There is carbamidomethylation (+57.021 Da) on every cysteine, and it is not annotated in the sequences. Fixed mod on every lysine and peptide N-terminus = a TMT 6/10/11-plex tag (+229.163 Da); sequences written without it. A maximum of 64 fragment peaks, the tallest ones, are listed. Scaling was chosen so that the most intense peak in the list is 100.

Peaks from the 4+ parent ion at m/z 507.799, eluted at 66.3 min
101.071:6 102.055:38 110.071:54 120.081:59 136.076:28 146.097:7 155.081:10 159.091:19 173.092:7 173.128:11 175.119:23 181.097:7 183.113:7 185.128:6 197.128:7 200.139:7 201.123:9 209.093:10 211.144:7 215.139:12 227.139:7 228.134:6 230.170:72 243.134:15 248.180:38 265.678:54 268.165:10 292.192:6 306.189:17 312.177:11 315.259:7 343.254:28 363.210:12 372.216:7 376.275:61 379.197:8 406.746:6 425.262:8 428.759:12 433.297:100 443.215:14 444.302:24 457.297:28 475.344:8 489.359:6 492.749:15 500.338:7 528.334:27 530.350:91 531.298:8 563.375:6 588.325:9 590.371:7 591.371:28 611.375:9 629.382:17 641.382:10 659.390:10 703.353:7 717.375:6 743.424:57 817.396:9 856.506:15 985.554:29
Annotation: 102.055: Imm-E, 155.081: int. PG, 173.092: int. AT, 173.128: int. TV-CO, 183.113: int. TV-H2O, 185.128: int. LA, 200.139: int. NI-CO, 201.123: int. TV, 215.139: int. IE-CO, 228.134: int. NI, 230.170: cleaved tag, 243.134: int. IE, 265.678: y3(2+), 315.259: a1, 343.254: b1, 376.275: y1, 433.297: y2, 457.297: b2, 500.338: a3, 528.334: b3, 530.350: y3, 611.375: b4-H2O, 629.382: b4, 641.382: y4-H2O, 659.390: y4, 743.424: b5, 856.506: b6, 985.554: b7
Top candidate: LNATNIELATVEPGK - 99%
Calculated mass: 2027.1669 Da
Intensity explained: 59%
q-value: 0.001
Source protein: Proteasome subunit alpha type (PSMA5, I3KT68)
Residues: 210-224
Protein's organism: Oreochromis niloticus
Neutral mass: 2027.167 Da
Residues the ladder does not order: L8-V11

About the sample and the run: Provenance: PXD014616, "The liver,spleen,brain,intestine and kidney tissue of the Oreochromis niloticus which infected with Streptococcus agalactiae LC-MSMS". Sample organism: Oreochromis niloticus niloticus. Sample conditions: fraction: 10. The digest was prepared with trypsin. Instrument used: Q Exactive. Fragmentation used: HCD.